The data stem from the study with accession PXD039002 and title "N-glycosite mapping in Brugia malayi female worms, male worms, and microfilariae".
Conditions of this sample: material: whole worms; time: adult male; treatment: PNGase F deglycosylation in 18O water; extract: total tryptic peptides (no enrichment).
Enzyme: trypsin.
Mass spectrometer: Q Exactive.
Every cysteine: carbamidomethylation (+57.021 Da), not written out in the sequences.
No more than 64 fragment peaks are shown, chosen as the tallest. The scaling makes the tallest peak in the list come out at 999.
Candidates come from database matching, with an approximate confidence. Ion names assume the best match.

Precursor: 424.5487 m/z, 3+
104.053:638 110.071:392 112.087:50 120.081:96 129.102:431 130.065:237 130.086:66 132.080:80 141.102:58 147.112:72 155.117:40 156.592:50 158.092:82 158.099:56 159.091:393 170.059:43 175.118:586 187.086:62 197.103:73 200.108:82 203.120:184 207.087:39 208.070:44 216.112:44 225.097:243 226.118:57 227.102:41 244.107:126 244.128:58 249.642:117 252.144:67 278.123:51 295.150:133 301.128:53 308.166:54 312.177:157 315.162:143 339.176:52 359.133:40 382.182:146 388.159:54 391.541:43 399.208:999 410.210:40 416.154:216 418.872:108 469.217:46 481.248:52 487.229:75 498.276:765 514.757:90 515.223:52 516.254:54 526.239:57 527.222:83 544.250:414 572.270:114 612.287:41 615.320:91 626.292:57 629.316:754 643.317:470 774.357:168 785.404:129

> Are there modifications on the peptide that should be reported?
Yes, it has deamidation on N2.

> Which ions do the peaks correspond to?
Imm-M 104.053
Imm-H 110.071
Imm-R-NH3 112.087
y2 2+ 156.592
y1-NH3 158.092
Imm-W 159.091
y1 175.118
SH-CO internal 197.103
y3 2+ 200.108
SH-H2O internal 207.087
GW-CO internal 216.112
SH internal 225.097
b2-H2O 226.118
b2-NH3 227.102
GW internal 244.107
b2 244.128
y4 2+ 249.642
y2-NH3 295.150
GWG internal 301.128
y2 312.177
y5 2+ 315.162
N[+0.9840]GW internal 359.133
y3-NH3 382.182
y3 399.208
N[+0.9840]GWG internal 416.154
prec-NH3 3+ 418.872
b4-H2O 469.217
y4-NH3 481.248
b4 487.229
y4 498.276
y9 2+ 514.757
a5 516.254
b5-H2O 526.239
b5-NH3 527.222
b5 544.250
y10 2+ 572.270
y5-NH3 612.287
a6 615.320
b6-NH3 626.292
y5 629.316
b6 643.317
b7 774.357
y7 785.404

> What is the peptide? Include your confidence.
{"KN[+0.9840]GWGVMVSHR": "99%"}

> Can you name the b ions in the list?
b2, b4, b5, b6 and b7.